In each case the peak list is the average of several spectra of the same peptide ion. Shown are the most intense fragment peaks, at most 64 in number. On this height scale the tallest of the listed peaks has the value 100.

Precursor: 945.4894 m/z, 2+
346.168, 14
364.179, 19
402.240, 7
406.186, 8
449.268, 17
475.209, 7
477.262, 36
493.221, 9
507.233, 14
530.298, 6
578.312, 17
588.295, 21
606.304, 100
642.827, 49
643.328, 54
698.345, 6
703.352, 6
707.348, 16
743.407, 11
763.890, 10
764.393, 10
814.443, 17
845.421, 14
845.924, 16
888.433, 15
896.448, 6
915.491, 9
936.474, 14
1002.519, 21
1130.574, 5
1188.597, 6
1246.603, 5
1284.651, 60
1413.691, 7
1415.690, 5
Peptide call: VTYIEPGQSTAVNQQVR (confidence 99%)
Modifications: none
Backbone bonds with an ion: 13 of 16
Peak annotations: 606.304 b5, 1284.651 y12, 643.328 y12²⁺ 13C, 642.827 y12²⁺, 477.262 b4, 1002.519 y9, 588.295 b5-H2O, 364.179 b3, 449.268 a4, 578.312 a5, 814.443 y7, 845.924 y15²⁺ 13C, 707.348 y13²⁺, 888.433 b8, 507.233 internal-TYIE, 346.168 b3-H2O, 936.474 p-H2O²⁺, 845.421 y15²⁺, 743.407 y6, 764.393 y14²⁺ 13C, 763.890 y14²⁺, 915.491 y8, 406.186 internal-YIE, 1413.691 y13, 402.240 y3, 698.345 y13-H2O²⁺, 530.298 y4, 703.352 b6, 1246.603 b12, 1130.574 y10

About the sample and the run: Source species: Zea mays. Fragmentation was carried out by CID.